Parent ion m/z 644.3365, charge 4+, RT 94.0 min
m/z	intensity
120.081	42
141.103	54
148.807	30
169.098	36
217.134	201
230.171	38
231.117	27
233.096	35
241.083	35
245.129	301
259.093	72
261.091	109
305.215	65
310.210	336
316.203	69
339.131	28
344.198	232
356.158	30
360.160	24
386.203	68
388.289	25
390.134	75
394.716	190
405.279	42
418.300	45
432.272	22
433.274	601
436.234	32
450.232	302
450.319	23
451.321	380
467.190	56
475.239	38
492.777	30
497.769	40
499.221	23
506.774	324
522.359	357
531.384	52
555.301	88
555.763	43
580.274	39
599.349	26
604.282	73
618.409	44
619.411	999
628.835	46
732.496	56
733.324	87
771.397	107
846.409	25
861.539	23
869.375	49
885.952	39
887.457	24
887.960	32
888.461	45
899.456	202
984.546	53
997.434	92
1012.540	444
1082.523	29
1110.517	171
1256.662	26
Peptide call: [TMTpro]-QPS[Phospho]GDQLPFVMEELPAK[TMTpro]
Posterior probability: 0.99
Modified residues: a TMTpro tag on the N-terminus, phosphorylation on S3 and a TMTpro tag on K17 | Explained intensity: 74% | Bonds covered: 9 of 16 | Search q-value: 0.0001 | Protein match: Solute carrier family 35 member D3 (Slc35d3, Q8BGF8) | Stretches of unproven order: P2-D5, P8-E12
Assignments: y3 619.411, b1 433.274, b7-H3PO4 1012.540, y1 451.321, y2 522.359, y3 2+ 310.210, int(PF) 245.129, int(PFV) 344.198, b6-H3PO4 899.456, int(PF-CO) 217.134, b7 1110.517, int(ME) 261.091, b5-H3PO4 771.397, b6 997.434, int(PFVMEE) 733.324, int(MEE) 390.134, int(PFVME) 604.282, int(EE) 259.093, tag ion 305.215, y4 732.496, int(PA-CO) 141.103, b5 869.375, Imm-F 120.081, a1 405.279, int(PFVM) 475.239, int(PA) 169.098, int(ME-CO) 233.096, int(EE-H2O) 241.083, a7 1082.523, int(VM) 231.117, b9-H3PO4 1256.662, b3-H3PO4 599.349, int(VME) 360.160, y5 861.539

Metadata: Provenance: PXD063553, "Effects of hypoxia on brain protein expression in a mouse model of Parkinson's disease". Sample source (organism): Mus musculus. The study tests whether chronic continuous hypoxia (11% oxygen) prevents neurodegeneration in a mouse Parkinson's disease model made by intrastriatal injection of alpha-synuclein preformed fibrils, with alpha-synuclein monomer as the control. Substantia nigra proteomes and phosphoproteomes from four groups (monomer or fibril injection, each under normoxia or hypoxia) were quantified by TMTpro multiplexing. Sample conditions: strain: C57BL/6J; material: substantia nigra; extract: phosphopeptide enrichment (Fe-NTA); method: TMTpro multiplex, Orbitrap LC-MS/MS; mixed conditions: alpha-synuclein monomer or preformed fibril injection, normoxia (21% oxygen) or hypoxia (11% oxygen). The peptides result from digestion with trypsin. Fragmentation technique: HCD.